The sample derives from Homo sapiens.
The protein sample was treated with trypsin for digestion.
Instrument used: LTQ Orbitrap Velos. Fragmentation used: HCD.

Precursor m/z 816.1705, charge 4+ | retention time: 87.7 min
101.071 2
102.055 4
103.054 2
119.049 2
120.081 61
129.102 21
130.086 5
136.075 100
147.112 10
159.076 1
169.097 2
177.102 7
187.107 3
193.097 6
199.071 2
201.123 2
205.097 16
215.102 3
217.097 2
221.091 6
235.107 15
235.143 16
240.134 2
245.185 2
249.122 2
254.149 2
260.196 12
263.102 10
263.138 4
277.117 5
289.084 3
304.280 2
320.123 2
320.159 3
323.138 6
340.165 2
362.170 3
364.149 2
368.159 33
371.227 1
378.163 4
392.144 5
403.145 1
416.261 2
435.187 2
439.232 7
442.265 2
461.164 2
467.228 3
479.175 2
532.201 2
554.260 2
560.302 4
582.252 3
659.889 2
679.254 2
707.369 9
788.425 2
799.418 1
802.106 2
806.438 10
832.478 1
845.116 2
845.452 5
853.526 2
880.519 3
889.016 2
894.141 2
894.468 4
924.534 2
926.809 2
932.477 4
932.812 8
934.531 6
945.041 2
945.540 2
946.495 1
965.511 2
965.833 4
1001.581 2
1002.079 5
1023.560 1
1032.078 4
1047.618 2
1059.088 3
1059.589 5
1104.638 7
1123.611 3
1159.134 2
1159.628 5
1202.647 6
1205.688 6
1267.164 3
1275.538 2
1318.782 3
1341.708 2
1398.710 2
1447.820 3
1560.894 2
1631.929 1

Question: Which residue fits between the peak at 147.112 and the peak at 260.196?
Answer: The gap is 113.084, which matches leucine or isoleucine (L/I), residue mass 113.084.

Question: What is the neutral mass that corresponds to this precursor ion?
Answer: Neutral mass = 4 × (m/z − 1.00728) = 3260.653 Da.

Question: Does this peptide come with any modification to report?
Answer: Negative.

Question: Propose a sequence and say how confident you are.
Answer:
  FGYVDFESAEDLEKALELTGLKVFGNEIK: 0.99

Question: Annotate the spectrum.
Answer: y1 = 147.11, y2 = 260.20, y5 = 560.30, y6 = 707.37, y7 = 806.44, y8 = 934.53, y9 = 1047.62, y10 = 1104.64, y11 = 1205.69, y12 = 1318.78, y12++ = 659.89, y13 = 1447.82, y14 = 1560.89, y15 = 1631.93, y16++ = 880.52, y17++ = 945.04, y18++ = 1001.58, y19++ = 1059.09, y20++ = 1123.61, y21++ = 1159.13, y22++ = 1202.65, y22+++ = 802.11, y23++ = 1267.16, y23+++ = 845.12, y24+++ = 894.14, y25+++ = 932.48, y26+++ = 965.51, b2 = 205.10, b3 = 368.16, b4 = 467.23, b5 = 582.25, y1-H2O = 129.10, y1-NH3 = 130.09, y3-H2O = 371.23, y7-H2O = 788.43, a2 = 177.10, a3 = 340.17, a4 = 439.23, a5 = 554.26, internal SA = 159.08, internal VD-CO = 187.11, internal GY-CO = 193.10, internal VD = 215.10, internal GY = 221.09, internal DF-CO = 235.11, internal YV-CO = 235.14, internal FE-CO = 249.12, internal DF = 263.10, internal YV = 263.14, internal FE = 277.12, internal GYV = 320.16, internal VDF = 362.17, internal FES = 364.15, internal YVD = 378.16, internal DFE = 392.14, internal SAED = 403.15, internal GYVD = 435.19, internal LEKA = 442.27, internal DFES = 479.18, E immonium = 102.06, F immonium = 120.08, Y immonium = 136.08, y23+++ isotope = 845.45, y24+++ isotope = 894.47, y25+++ isotope = 932.81, y17++ isotope = 945.54, y18++ isotope = 1002.08, y19++ isotope = 1059.59, y21++ isotope = 1159.63

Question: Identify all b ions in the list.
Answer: b2, b3, b4 and b5.